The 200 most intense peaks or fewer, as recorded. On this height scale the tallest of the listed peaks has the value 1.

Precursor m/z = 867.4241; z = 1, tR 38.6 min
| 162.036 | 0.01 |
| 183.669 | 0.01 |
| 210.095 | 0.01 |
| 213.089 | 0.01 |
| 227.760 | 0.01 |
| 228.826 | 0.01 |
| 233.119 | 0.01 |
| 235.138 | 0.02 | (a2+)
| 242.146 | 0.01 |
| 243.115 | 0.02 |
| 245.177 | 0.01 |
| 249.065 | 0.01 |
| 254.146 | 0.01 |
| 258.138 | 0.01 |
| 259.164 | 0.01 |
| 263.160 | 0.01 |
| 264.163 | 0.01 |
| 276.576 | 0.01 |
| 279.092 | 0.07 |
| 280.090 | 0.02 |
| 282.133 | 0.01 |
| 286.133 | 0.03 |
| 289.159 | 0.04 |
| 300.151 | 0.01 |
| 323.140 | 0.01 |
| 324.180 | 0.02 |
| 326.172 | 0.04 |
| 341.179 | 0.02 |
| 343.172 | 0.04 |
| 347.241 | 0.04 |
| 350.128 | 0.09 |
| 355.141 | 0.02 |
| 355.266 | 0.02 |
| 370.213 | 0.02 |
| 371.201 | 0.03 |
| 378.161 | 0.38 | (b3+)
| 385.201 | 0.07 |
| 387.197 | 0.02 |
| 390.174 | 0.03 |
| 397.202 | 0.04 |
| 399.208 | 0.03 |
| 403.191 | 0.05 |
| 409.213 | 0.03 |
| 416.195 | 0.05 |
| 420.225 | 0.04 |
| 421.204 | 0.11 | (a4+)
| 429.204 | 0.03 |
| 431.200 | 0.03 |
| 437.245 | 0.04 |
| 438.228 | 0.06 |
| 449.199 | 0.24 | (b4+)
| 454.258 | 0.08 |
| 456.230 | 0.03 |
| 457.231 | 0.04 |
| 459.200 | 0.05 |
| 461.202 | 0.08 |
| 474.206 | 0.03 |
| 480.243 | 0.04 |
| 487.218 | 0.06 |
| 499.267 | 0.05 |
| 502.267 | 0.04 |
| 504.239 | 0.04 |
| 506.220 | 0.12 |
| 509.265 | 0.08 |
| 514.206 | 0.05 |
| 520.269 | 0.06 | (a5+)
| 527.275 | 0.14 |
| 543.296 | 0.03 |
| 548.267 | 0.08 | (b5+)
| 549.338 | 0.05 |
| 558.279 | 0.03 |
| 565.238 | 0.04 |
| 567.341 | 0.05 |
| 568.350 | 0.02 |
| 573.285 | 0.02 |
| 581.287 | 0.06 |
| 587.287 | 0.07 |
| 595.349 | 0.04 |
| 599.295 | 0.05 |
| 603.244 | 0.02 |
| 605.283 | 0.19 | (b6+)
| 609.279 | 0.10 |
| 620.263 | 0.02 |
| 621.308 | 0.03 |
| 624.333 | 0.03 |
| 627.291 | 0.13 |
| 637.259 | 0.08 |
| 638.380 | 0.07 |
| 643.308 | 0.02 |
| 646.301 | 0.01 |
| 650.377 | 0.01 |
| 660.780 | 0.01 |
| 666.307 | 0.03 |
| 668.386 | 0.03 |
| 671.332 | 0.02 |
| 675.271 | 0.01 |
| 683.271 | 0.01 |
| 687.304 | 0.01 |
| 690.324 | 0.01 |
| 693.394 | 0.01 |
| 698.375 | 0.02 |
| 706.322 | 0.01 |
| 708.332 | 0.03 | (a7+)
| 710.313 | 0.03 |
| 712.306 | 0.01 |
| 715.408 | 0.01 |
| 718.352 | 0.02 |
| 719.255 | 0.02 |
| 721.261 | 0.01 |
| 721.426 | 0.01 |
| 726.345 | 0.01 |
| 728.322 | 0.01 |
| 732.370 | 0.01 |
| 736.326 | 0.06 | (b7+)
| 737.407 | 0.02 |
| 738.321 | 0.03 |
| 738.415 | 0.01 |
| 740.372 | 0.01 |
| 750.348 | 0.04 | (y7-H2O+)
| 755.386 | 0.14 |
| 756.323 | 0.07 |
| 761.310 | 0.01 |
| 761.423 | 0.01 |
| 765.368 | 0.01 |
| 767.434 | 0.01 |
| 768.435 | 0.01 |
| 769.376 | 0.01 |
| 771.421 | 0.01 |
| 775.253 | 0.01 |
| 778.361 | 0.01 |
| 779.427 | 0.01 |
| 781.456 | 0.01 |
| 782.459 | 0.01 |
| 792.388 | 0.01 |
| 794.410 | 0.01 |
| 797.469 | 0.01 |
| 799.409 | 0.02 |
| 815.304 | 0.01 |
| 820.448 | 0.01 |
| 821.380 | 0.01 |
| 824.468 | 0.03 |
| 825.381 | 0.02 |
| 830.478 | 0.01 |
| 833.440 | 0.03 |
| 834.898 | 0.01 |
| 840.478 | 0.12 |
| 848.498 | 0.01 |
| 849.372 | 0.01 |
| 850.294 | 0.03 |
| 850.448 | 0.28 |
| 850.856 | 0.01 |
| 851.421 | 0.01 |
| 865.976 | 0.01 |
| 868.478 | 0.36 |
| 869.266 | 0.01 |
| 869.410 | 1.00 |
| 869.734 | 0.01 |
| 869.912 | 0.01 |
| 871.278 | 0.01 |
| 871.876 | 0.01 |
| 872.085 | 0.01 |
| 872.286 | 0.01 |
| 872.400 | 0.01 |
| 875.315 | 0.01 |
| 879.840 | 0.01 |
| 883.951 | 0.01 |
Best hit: VYDAVGML
Chance of being right: 0.99
Theoretical neutral mass: 866.4208 Da
Precursor error: -4.6 ppm
Protein: Neurolysin, mitochondrial (NLN, Q9BYT8)
Species: Homo sapiens
Observed mass: 866.417 Da
Stretches of unproven order: V1-D3

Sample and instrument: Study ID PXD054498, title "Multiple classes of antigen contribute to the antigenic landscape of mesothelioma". The sample is from Homo sapiens. Experimental condition: material: pleural effusion cells; clinical group: epithelioid malignant pleural mesothelioma; extract: HLA class I peptides (W6/32 immunoprecipitation). Peptides analyzed as is, no protease digest. Mass spectrometer used: Bruker Daltonics timsTOF series.